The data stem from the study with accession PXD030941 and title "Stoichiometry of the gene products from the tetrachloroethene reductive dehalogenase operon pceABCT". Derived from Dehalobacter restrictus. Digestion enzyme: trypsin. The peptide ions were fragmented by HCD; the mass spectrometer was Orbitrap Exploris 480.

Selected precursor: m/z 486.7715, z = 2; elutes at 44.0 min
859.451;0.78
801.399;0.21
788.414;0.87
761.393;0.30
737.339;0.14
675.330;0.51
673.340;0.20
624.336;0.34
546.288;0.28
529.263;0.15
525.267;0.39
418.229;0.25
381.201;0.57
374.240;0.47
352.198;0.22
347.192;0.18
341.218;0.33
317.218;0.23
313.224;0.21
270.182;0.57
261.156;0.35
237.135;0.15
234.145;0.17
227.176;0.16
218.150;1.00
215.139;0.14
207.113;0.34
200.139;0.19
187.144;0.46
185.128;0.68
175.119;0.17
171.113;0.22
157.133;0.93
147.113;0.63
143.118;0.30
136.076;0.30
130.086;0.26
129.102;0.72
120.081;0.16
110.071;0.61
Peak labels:
129.102	y1-H2O
130.086	y1-NH3
147.113	y1
157.133	a2
185.128	b2
347.192	y3
418.229	y4
529.263	y5-NH3
546.288	y5
675.330	y6
788.414	y7
859.451	y8
Candidate peptides:
  IALEQAAEK	95%
Molecular formula: C42H73N11O15; Monoisotopic mass: 971.5288 Da; Mass error: -0.3 ppm; Share of listed intensity explained: 41%; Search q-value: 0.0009; Protein match: Bifunctional purine biosynthesis protein PurH (purH, A0A857DFQ9); Taxon: Dehalobacter restrictus; Observed mass: 971.528 Da; Order taken from the database: A7-E8